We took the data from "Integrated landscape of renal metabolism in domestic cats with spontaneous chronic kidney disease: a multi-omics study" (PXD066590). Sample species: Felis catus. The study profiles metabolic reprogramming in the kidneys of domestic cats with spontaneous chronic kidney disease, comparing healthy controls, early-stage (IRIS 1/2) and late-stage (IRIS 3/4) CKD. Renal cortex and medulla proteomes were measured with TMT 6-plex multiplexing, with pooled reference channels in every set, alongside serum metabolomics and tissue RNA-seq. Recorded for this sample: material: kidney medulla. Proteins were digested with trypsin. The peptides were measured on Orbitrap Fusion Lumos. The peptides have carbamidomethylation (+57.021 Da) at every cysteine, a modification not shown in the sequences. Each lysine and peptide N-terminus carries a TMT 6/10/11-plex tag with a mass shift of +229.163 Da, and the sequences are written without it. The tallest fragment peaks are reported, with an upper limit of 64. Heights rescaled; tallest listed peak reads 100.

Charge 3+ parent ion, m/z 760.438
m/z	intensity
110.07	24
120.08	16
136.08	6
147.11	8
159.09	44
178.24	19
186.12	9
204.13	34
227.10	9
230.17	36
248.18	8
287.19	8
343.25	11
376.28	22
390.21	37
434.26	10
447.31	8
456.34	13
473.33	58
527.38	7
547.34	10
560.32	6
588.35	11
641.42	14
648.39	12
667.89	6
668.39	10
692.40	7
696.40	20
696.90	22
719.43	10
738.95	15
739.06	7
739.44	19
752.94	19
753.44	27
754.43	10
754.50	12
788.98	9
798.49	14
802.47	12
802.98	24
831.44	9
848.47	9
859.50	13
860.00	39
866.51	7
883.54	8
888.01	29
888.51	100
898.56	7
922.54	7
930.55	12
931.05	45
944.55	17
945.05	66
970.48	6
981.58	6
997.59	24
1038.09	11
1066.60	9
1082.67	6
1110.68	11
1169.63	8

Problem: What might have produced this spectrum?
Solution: LLANIENIPENQLDPK
Certainty: high, 99%

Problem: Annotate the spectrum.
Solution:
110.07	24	?
120.08	16	?
136.08	6	?
147.11	8	?
159.09	44	?
178.24	19	?
186.12	9	?
204.13	34	?
227.10	9	?
230.17	36	tag ion
248.18	8	?
287.19	8	?
343.25	11	b1
376.28	22	y1
390.21	37	?
434.26	10	?
447.31	8	?
456.34	13	b2
473.33	58	y2
527.38	7	b3
547.34	10	?
560.32	6	?
588.35	11	y3
641.42	14	b4
648.39	12	?
667.89	6	?
668.39	10	?
692.40	7	?
696.40	20	?
696.90	22	?
719.43	10	?
738.95	15	?
739.06	7	?
739.44	19	?
752.94	19	?
753.44	27	?
754.43	10	prec-H2O 3+
754.50	12	b5
788.98	9	?
798.49	14	?
802.47	12	?
802.98	24	?
831.44	9	?
848.47	9	?
859.50	13	?
860.00	39	?
866.51	7	b6-NH3
883.54	8	b6
888.01	29	?
888.51	100	?
898.56	7	?
922.54	7	?
930.55	12	?
931.05	45	?
944.55	17	?
945.05	66	?
970.48	6	?
981.58	6	?
997.59	24	b7
1038.09	11	?
1066.60	9	?
1082.67	6	a8
1110.68	11	b8
1169.63	8	y8